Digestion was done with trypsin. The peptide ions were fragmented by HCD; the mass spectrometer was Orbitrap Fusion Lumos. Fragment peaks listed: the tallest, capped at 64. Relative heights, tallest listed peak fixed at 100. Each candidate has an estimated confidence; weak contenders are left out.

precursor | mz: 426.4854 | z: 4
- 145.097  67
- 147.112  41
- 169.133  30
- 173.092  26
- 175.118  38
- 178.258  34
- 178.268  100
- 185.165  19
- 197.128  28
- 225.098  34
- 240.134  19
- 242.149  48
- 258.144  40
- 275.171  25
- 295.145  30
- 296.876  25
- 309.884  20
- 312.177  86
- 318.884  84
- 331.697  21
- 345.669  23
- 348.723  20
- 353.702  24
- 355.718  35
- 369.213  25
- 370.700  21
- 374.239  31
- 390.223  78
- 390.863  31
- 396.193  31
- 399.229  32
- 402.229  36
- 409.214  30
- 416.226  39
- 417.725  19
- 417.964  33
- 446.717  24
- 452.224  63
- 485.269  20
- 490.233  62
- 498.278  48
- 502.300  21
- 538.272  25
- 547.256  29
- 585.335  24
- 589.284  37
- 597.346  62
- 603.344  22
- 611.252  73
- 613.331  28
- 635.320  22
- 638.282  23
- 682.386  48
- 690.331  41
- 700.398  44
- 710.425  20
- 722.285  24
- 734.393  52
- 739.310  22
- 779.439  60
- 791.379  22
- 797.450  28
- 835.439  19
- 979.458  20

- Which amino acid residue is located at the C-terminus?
  K (lysine).

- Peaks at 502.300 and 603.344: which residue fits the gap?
  The interval measures 101.044 and matches threonine (T), residue mass 101.048.

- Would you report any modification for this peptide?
  No, nothing to report.

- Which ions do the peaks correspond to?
  147.112 is y1 +K | 275.171 is y2 +Q | 374.239 is y3 +V | 502.300 is y4 +Q | 603.344 is y5 +T | 700.398 is y6 +P | 797.450 is y7 +P | 399.229 is y7++ | 173.092 is b2 +AT | 258.144 is y2-NH3 | 485.269 is y4-NH3 | 585.335 is y5-H2O | 682.386 is y6-H2O | 779.439 is y7-H2O | 390.223 is y7-H2O++ | 145.097 is a2

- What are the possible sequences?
  1) ATGQSHKPVPPTQVQK, 99%
Likely also present: KKEPQISTTTHYNR (4+, m/z 426.48): 175.118 is y1 | 452.224 is y3 | 589.284 is y4 | 690.331 is y5 | 791.379 is y6 | 979.458 is y8